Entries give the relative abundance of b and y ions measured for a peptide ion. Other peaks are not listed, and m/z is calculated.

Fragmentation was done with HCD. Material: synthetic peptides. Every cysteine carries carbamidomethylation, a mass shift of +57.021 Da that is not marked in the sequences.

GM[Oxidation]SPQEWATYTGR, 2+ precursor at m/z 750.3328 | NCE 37
175.119 17 y1
205.064 44 b2
232.140 16 y2
292.096 15 b3
333.188 24 y3
496.251 32 y4
517.208 1 b5
597.299 53 y5
604.788 12 y10(2+)
646.250 1 b6
668.336 88 y6
854.416 100 y7
983.458 75 y8
1111.517 31 y9
1208.569 55 y10
1295.601 25 y11

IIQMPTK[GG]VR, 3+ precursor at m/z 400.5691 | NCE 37
175.119 51 y1
227.175 14 b2
274.187 22 y2
309.190 2 y4(2+)
355.234 19 b3
357.716 15 y5(2+)
423.237 6 y6(2+)
487.266 3 y7(2+)
516.325 27 y3
583.327 3 b5
617.373 38 y4
714.426 100 y5
845.466 19 y6

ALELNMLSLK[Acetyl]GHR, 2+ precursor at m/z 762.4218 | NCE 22
175.119 19 y1
185.128 30 b2
312.178 9 y2
314.171 40 b3
369.199 56 y3
427.255 6 b4
539.305 44 y4
541.298 17 b5
549.298 21 y9(2+)
605.840 56 y10(2+)
652.389 21 y5
670.361 70 y11(2+)
672.339 36 b6
726.903 13 y12(2+)
739.421 100 y6
785.423 15 b7
852.505 81 y7
872.455 6 b8
983.545 43 y8
1097.588 68 y9
1155.644 16 b10
1210.672 27 y10
1349.725 14 b12

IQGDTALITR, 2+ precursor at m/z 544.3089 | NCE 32
175.119 8 y1
242.150 15 b2
276.167 6 y2
299.171 2 b3
389.251 9 y3
487.767 2 y9(2+)
502.335 10 y4
573.372 8 y5
674.420 22 y6
789.446 6 y7
846.468 100 y8
974.527 14 y9

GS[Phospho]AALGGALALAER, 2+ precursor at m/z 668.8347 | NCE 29
175.119 4 y1
296.064 3 b3
304.162 3 y2
367.101 7 b4
375.199 6 y3
485.788 2 y10(2+)
488.283 7 y4
559.320 15 y5
672.404 17 y6
743.441 8 y7
800.462 26 y8
857.484 100 y9
970.568 32 y10
1041.605 8 y11

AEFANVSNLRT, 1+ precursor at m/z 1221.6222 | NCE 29
201.087 3 b2
276.167 8 y2
348.155 10 b3
389.251 15 y3
419.193 10 b4
503.294 7 y4
533.235 17 b5
590.326 13 y5
632.304 31 b6
689.394 8 y6
719.336 10 b7
803.437 6 y7
833.379 7 b8
874.474 9 y8
946.463 19 b9
1021.543 100 y9
1102.564 64 b10